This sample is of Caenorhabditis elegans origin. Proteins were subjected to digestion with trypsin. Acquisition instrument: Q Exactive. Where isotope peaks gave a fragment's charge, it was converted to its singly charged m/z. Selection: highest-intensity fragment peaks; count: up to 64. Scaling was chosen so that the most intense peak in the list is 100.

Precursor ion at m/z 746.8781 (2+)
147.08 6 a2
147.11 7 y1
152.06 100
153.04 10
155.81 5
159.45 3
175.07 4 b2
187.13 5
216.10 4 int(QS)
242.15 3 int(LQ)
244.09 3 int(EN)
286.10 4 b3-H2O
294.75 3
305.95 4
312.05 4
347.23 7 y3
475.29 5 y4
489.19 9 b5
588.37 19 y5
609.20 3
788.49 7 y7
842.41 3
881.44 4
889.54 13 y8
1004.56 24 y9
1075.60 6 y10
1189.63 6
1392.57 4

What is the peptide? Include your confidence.
SSENADTTVLQSIK [near certain, 99%]

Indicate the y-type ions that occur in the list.
y1, y3, y4, y5, y7, y8, y9 and y10.

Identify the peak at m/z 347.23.
The peak at m/z 347.23 is assigned to y3, which represents the last 3 residues (SIK), charge 1+.

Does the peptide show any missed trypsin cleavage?
Count: 0.